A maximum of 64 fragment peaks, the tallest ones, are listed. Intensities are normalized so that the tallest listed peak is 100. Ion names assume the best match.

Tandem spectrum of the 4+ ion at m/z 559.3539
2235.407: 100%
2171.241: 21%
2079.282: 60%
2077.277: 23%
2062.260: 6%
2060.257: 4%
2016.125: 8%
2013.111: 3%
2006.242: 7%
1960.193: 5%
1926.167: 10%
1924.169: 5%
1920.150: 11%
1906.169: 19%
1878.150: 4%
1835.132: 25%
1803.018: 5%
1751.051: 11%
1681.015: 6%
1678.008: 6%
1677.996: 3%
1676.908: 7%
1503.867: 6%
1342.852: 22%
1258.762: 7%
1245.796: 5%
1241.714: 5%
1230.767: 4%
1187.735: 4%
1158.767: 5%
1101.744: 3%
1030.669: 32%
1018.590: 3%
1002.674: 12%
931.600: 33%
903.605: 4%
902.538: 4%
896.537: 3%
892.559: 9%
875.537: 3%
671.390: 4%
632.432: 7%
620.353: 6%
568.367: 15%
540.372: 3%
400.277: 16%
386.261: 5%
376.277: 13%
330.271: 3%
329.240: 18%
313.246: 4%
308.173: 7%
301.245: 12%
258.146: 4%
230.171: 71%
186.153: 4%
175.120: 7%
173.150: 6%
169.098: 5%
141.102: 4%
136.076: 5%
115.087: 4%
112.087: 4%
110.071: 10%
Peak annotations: y1 +K(tmt) (376.277), y6 (1101.744), y7 +G (1158.767), y8 +S (1245.796), y9 +P (1342.852), y14 (1835.132), y15 +A (1906.169), b1 +(tmt)-V (329.240), b2 +A (400.277), b4 +PA (568.367), b7 +PAR (892.559), b7-NH3 (875.537), a1 (301.245), a4 (540.372), Imm-R-NH3 (112.087), whole tag (230.171)
Peptide call: (tmt)-VAPAPARPSGPSK(tmt)ALK(tmt) (confident, 99%)
Calculated mass: 2233.3879 Da; Precursor mass error: -0.6 ppm; Share of listed intensity explained: 33%; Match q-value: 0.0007; From protein: Coatomer subunit delta (ARCN1, P48444); Species: Homo sapiens

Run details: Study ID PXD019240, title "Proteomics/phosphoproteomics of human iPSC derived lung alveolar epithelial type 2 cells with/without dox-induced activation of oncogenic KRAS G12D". The sample was sourced from Homo sapiens. Experimental condition: strain: iPSC line with NKX2-1 GFP and SFTPC tdTomato reporters; material: iPSC-derived alveolar epithelial type 2 cells; genotype: doxycycline-inducible KRAS G12D in AAVS1; extract: whole proteome; tmt mix: doxycycline vs vehicle. The proteins underwent trypsin digestion. Mass spectrometer used: Q Exactive HF-X. The software merged each recognised isotope cluster into one peak at charge 1.